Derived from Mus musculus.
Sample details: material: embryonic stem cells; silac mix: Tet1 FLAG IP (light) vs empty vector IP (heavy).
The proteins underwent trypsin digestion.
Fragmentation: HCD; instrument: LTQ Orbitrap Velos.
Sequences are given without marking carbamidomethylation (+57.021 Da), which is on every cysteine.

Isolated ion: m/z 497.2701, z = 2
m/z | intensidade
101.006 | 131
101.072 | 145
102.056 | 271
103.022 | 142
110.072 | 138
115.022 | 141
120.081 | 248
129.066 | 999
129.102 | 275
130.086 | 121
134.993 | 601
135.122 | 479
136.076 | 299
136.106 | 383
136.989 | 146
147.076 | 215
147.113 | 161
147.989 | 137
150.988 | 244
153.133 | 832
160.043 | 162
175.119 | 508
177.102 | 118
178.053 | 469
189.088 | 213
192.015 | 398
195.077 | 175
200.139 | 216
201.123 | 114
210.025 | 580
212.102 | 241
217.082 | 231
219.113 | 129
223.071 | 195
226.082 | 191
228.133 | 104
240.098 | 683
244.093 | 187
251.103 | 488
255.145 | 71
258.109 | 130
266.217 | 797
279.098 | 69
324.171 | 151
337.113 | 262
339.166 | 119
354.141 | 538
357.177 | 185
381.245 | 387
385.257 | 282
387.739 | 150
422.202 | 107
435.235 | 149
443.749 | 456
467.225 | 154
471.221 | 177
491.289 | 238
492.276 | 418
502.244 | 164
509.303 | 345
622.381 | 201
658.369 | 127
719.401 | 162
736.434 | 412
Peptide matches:
1) EQNLQDIK(+6) [0.99]
PTMs: a heavy SILAC label on K8; Theoretical neutral mass: 992.5234 Da; Bonds covered: 6 of 7; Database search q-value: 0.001; From protein: Alpha-adducin (Add1, Q9QYC0); Position in protein: 508-515; Taxon: Mus musculus
Explained peaks: Q immonium = 101.072, a1+ = 102.056, y1-H2O+ = 135.122, y1-NH3+ = 136.106, y1+ = 153.133, b2-H2O+ = 240.098, b2+ = 258.109, y2+ = 266.217, b3-H2O+ = 354.141, int. LQD = 357.177, y3+ = 381.245, b4-H2O+ = 467.225, int. NLQD = 471.221, y4-H2O+ = 491.289, y4-NH3+ = 492.276, y4+ = 509.303, y5+ = 622.381, y6-NH3+ = 719.401, y6+ = 736.434